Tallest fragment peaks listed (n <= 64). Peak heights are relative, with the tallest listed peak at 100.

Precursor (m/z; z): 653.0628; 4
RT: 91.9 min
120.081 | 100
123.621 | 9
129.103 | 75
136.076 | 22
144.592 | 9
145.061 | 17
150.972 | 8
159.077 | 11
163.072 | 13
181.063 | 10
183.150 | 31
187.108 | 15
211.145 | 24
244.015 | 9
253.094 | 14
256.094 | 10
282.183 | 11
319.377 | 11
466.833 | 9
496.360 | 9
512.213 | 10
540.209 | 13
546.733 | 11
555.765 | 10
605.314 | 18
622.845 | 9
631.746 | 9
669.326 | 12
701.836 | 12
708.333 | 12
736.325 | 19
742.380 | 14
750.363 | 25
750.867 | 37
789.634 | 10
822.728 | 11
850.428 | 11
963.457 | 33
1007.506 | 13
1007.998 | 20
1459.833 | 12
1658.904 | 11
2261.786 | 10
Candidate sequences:
  GSEEHPVINFPLATHFSYKYESG - 0.90
Calculated mass: 2608.2234 Da | Error: -0.5 ppm | Intensity explained: 45% | Protein's organism: Trichoplusia ni | Order not shown by the fragments: G1-S2, E3-H5, P6-V7, I8-N9, L12-E21, S22-G23
Fragment assignments: y2 163.072, y12^2 701.836, y13^2 750.363, b2 145.061, b5 540.209, b7 736.325, b9 963.457, b10^2 555.765, b3-18 256.094, a5 512.213, a7 708.333, internal-PLA 282.183, immonium F 120.081, immonium Y 136.076, y13^2 isotope 750.867

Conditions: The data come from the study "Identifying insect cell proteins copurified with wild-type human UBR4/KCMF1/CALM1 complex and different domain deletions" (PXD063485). Biological source: Trichoplusia ni. Recorded for this sample: strain: High Five cells; material: purified recombinant human UBR4/KCMF1/CALM1 complex with copurified insect proteins; extract: HisTrap affinity and size-exclusion purification. Proteins were subjected to digestion with Asp-N. MS/MS on Orbitrap Exploris 480, fragmentation by HCD.